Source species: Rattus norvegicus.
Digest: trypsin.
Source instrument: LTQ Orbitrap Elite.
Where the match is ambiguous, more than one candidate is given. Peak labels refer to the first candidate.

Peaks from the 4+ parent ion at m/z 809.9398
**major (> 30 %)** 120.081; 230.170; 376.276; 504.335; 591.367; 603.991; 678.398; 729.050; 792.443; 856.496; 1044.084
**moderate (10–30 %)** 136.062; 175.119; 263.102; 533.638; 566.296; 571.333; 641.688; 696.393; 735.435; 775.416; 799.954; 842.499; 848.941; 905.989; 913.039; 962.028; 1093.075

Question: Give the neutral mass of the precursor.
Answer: Result 3235.730 Da; calc: (m/z − 1.00728) × 4.

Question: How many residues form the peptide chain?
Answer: 19 residues in total.

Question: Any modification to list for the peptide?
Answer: Yes, it has a TMT 6/10/11-plex tag on the N-terminus, a TMT 6/10/11-plex tag on K1, a TMT 6/10/11-plex tag on K2, phosphorylation on S3 and a TMT 6/10/11-plex tag on K19.

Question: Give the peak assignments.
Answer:
ion	m/z
immonium F	120.081
whole tag	230.170
int(FD)	263.102
y1	376.276
y2	504.335
b8^3	566.296
y3	591.367
b9^3	603.991
b10^3	641.688
y4	678.398
b12^3	729.050
b7-98^2	735.435
y5-17	775.416
y5	792.443
b8-98^2	799.954
b8^2	848.941
b9-98^2	856.496
b10-98^2	913.039
b10^2	962.028
b12-98^2	1044.084
b12^2	1093.075

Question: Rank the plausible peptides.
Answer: [TMT6plex]-K[TMT6plex]K[TMT6plex]S[Phospho]EPDDELLFDFLNSSQK[TMT6plex]
Est. probability: 99%
Not ruled out: none

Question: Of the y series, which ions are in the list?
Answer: y1, y2, y3, y4 and y5.